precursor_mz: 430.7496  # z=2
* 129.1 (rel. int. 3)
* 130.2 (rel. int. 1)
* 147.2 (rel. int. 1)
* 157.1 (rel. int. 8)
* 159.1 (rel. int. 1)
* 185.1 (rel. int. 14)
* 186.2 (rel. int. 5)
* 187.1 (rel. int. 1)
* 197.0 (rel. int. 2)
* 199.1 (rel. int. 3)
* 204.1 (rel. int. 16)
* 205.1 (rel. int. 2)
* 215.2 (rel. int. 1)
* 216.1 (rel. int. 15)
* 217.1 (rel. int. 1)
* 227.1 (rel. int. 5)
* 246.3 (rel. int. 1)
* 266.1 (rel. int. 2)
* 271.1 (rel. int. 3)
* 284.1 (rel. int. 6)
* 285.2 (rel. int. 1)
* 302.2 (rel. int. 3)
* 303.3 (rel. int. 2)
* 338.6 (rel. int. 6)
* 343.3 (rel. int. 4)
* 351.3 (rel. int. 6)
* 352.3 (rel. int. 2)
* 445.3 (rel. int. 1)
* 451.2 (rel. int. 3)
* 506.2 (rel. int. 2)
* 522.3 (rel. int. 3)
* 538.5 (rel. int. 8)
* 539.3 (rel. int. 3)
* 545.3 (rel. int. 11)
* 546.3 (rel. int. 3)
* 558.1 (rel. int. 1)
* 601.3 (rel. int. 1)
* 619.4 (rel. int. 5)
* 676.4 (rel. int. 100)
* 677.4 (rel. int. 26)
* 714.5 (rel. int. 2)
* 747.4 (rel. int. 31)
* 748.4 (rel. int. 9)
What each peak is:
| m/z | ion |
|---|---|
| 545.3 | y5 |
| 676.4 | y6 |
| 747.4 | y7 |
| 185.1 | b2 |
| 714.5 | b7 |
| 129.1 | y1-H2O |
| 157.1 | a2 |
| 546.3 | y5 iso1 |
| 677.4 | y6 iso1 |
| 748.4 | y7 iso1 |
Candidates:
- IAMELGVK (99%)
PTMs: none; Chemical formula: C38H69N9O11S; Theoretical neutral mass: 859.4837 Da; Error: +1.1 ppm; Explained intensity: 64%; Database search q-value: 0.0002; Measured neutral mass: 859.485 Da; Order not shown by the fragments: E4-V7

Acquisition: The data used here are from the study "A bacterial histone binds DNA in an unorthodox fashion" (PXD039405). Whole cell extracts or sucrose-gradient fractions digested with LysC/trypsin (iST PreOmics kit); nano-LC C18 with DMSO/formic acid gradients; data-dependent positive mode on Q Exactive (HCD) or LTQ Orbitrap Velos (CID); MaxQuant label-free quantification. The sample: organism: Bdellovibrio bacteriovorus; material: cells; extract: sucrose gradient top fraction (soluble cytosolic proteins); method: LTQ Orbitrap Velos, CID, 120 min stepped gradient. Proteolysis was carried out with trypsin. Fragmented by CID. Expect fragment mass errors of up to 0.5 m/z.